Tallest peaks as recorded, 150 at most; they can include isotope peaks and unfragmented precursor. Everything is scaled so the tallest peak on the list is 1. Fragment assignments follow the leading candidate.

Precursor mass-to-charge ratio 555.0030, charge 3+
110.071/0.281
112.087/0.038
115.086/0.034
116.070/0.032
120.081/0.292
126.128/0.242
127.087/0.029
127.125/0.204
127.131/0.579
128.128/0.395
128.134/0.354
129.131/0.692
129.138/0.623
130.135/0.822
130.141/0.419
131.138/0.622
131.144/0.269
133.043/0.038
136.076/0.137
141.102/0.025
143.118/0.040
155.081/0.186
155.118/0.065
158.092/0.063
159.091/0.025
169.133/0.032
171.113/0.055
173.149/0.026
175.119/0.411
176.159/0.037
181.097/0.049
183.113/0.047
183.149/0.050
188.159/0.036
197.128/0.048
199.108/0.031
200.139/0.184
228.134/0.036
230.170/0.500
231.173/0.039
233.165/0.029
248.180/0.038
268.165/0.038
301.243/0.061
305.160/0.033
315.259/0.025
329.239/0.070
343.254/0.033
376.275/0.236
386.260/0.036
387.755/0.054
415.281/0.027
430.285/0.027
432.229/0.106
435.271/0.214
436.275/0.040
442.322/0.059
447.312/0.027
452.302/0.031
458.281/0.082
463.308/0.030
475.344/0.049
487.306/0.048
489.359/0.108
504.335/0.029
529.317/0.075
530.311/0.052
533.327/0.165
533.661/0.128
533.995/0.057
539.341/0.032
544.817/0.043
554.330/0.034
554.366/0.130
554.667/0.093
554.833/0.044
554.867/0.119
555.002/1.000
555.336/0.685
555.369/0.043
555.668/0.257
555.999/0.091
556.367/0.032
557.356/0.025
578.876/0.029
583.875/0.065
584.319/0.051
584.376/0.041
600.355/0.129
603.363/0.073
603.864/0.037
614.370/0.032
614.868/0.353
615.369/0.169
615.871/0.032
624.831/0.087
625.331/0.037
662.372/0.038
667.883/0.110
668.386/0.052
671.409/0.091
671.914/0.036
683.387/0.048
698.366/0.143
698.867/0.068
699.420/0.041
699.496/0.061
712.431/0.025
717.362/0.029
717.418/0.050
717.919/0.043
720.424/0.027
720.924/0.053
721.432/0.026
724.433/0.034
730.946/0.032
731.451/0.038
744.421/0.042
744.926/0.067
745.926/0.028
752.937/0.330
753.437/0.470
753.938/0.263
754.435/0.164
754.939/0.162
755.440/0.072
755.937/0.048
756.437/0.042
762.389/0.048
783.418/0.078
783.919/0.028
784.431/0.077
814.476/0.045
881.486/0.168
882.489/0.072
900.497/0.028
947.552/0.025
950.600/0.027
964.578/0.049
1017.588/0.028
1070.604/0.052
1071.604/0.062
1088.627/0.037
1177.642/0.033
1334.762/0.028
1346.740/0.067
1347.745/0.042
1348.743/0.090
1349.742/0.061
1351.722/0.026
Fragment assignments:
y1: 175.12
y3: 435.27
y6: 964.58
y9(2+): 603.36
y10: 1334.76
y10(2+): 667.88
b1: 329.24
b2: 458.28
b3: 529.32
b4: 600.36
b5: 699.42
b7(2+): 557.36
b8(2+): 614.87
b9(2+): 671.41
y1-NH3: 158.09
y2-NH3: 305.16
y6-NH3: 947.55
a1: 301.24
a2: 430.29
precursor(3+): 555.00
internal AVG: 228.13
internal GK(+229.16)D: 530.31
R-NH3 immonium: 112.09
F immonium: 120.08
whole tag: 230.17
reporter: 126.13
reporter: 127.13
reporter: 127.13
reporter: 128.13
reporter: 128.13
reporter: 129.13
reporter: 129.14
reporter: 130.14
reporter: 130.14
reporter: 131.14
reporter: 131.14
whole tag 13C: 231.17
y3 13C: 436.28
precursor(3+) 13C: 555.34
precursor(3+) 13C2: 555.67
precursor(3+) 13C3: 556.00
y9(2+) 13C: 603.86
b8(2+) 13C: 615.37
b8(2+) 13C2: 615.87
y10(2+) 13C: 668.39
b9(2+) 13C: 671.91
Top hit: (+229.16)-VEAAVGK(+229.16)DLFR, probability 99%
Mods: a TMT 6/10/11-plex tag on the N-terminus and a TMT 6/10/11-plex tag on K7 | Elemental formula: C70[13C]8H129N17[15N]2O20 | Calculated mass: 1661.9870 Da | Explained intensity: 59% | Source protein: Glutathione S-transferase theta-1 (Gstt1, Q64471) | Location: 198-208 | Precursor neutral mass: 1661.987 Da | Order taken from the database: G6-K7

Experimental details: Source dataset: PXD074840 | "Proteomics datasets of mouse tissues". Species sampled: Mus musculus. Conditions of this sample: strain: C57BL/6N; sex: male and female mixed in TMT set. The enzyme used for digestion was trypsin. Precursors were fragmented using HCD; instrument: Orbitrap Exploris 240.